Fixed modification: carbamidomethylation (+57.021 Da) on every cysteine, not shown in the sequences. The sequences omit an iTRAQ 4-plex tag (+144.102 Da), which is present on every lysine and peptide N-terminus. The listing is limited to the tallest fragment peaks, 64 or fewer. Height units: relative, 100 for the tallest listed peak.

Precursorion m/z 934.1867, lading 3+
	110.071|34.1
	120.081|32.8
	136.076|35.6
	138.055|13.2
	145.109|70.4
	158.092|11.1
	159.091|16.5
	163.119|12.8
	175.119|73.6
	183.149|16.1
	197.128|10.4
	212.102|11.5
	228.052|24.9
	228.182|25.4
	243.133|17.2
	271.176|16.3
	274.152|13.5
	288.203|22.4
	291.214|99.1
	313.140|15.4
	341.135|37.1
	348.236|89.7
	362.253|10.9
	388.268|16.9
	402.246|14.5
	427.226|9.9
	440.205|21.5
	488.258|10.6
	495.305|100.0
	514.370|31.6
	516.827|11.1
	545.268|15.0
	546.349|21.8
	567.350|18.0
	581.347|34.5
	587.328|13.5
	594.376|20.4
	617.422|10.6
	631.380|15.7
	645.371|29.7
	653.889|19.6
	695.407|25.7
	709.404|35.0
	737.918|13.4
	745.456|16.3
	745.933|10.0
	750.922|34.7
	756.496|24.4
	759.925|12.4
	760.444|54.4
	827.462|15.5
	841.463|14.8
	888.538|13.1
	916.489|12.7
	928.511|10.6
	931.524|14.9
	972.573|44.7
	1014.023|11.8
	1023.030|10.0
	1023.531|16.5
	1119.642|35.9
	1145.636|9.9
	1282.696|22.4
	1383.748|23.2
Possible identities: {"EKVDKEQQTYFSELEIIIR": "very strong, 99%"}
Matched intensity: 50%
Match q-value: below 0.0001
Protein: Fibrous sheath CABYR-binding protein (Fscb, A1EGX6)
Residues: 175-193
Organism: Mus musculus
Observed mass: 2799.538 Da
Peak assignments: y1 (175.119), y2 (288.203), y4 (514.370), y6 (756.496), y8 (972.573), y9 (1119.642), y10 (1282.696), y11 (1383.748), b1 (274.152), b2 (546.349), b4 (760.444), b5(2+) (516.827), b6(2+) (581.347), b7(2+) (645.371), b8(2+) (709.404), b9(2+) (759.925), b10(2+) (841.463), b13(2+) (1023.030), y1-NH3 (158.092), y2-NH3 (271.176), b9-H2O(2+) (750.922), b13-H2O(2+) (1014.023), a3 (617.422), precursor-NH3(3+) (928.511), int EL (243.133), int KE (402.246), immonium F (120.081), immonium Y (136.076), cleaved tag (145.109), b13(2+) M+1 (1023.531)

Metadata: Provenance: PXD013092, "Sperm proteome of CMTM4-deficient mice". The biological material was derived from Mus musculus. The protease here was trypsin. Mass spectrometer: Q Exactive.